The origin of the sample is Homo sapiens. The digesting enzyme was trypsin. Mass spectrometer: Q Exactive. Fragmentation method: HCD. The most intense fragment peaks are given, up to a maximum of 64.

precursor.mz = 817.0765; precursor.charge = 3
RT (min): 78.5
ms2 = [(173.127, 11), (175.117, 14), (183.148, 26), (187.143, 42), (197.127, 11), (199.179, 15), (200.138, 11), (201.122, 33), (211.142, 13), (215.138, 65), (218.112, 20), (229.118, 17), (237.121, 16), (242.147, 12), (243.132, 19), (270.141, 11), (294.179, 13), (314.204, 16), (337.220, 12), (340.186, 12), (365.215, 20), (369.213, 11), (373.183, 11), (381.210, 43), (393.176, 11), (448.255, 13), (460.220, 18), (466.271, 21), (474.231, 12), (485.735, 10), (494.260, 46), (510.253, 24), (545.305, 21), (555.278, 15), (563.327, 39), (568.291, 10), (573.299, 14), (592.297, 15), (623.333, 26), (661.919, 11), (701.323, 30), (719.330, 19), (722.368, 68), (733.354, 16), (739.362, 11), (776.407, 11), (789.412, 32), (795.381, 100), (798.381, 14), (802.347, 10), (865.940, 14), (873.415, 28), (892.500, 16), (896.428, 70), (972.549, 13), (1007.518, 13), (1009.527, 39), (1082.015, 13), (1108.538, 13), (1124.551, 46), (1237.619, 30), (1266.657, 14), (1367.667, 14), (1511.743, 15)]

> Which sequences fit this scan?
TLVC[Carbamidomethyl]SSAPGPLELDLTGDLESFK
Est. probability: 99%

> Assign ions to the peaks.
294.179 is y2, 381.210 is y3, 510.253 is y4, 623.333 is y5, 795.381 is y7, 896.428 is y8, 1009.527 is y9, 1124.551 is y10, 1237.619 is y11, 865.940 is y16^2+, 215.138 is b2, 314.204 is b3, 474.231 is b4, 719.330 is b7, 873.415 is b9, 197.127 is b2-H2O, 701.323 is b7-H2O, 798.381 is b8-H2O, 187.143 is a2, 183.148 is internal-PL-CO, 201.122 is internal-LD-CO, 211.142 is internal-PL, 229.118 is internal-LD, 243.132 is internal-LE, 340.186 is internal-PLE, 365.215 is internal-PGPL, 460.220 is internal-LVC[Carbamidomethyl]S, 494.260 is internal-PGPLE, 568.291 is internal-PLELD

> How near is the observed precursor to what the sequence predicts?
With a calculated m/z of 817.0771, the error comes to -0.7 ppm.

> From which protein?
Rho GDP-dissociation inhibitor 1 (ARHGDIA, P52565), residues 76 to 98.

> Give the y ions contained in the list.
y2, y3, y4, y5, y7, y8, y9, y10, y11 and y16.